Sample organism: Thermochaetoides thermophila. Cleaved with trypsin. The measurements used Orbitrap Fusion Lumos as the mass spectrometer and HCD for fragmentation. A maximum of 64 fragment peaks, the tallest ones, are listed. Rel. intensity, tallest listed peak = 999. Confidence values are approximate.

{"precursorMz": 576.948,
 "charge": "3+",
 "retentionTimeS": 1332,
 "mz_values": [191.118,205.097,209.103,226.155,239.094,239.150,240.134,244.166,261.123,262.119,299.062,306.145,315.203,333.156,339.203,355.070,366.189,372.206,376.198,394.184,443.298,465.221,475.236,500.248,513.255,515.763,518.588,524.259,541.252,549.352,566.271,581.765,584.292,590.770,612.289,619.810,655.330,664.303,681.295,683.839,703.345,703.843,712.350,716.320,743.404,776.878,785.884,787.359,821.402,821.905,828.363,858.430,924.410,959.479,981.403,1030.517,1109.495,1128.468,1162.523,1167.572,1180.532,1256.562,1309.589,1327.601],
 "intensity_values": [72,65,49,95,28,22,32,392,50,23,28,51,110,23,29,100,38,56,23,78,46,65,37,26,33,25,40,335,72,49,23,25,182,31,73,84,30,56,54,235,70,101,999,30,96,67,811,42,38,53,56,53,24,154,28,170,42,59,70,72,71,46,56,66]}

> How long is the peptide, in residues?
The peptide is 18 residues long.

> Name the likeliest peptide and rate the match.
1. SAFGGAAHATDGNEKAPK	very strong, 99%

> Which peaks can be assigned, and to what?
712.350 is y15++, 785.884 is y16++, 244.166 is y2, 524.259 is y16+++, 683.839 is y14++, 584.292 is y11++, 1030.517 is y10, 959.479 is y9, 315.203 is y3, 703.843 is y15-NH3++, 743.404 is y7, 226.155 is y2-H2O, 619.810 is y12++, 1167.572 is y11, 703.345 is y15-H2O++, 776.878 is y16-H2O++, 205.097 is FG internal, 372.206 is y7++, 821.905 is y17++ iso1, 858.430 is y8, 306.145 is b3, 209.103 is AH internal, 443.298 is y4, 821.402 is y17++, 475.236 is y15+++, 655.330 is y13++, 515.763 is y10++, 333.156 is AFGG internal, 262.119 is FGG internal